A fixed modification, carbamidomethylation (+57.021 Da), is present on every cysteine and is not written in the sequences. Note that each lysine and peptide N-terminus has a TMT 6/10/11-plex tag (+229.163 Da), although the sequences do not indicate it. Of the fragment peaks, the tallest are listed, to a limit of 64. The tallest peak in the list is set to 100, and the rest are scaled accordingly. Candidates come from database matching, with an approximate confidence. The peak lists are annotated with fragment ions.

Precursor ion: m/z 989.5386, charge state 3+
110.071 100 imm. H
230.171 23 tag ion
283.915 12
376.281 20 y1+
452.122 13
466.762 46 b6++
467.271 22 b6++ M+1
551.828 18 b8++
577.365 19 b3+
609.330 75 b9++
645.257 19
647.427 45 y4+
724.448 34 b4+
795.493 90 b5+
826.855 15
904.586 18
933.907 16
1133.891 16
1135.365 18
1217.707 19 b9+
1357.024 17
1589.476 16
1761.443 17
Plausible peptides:
- AYLFAHVADFVPSEESDLVGTLK | 0.90
Formula: C132[13C]8H214N28[15N]2O40 | Monoisotopic mass: 2965.5843 Da | Mass error: +3.3 ppm | From protein: Pre-rRNA-processing protein TSR1 homolog (Tsr1, Q5SWD9) | Protein positions: 251-273 | Protein's organism: Mus musculus

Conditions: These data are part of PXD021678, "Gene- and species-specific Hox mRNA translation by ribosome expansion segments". organism=Mus musculus. Conditions of this sample: strain: FVB; material: embryo lysate; time: embryonic day 11.5; extract: 4xS1m aptamer RNA pulldown, RNase A eluate. The peptides come from proteins digested with trypsin. Run on LTQ Orbitrap Elite, fragmented with HCD.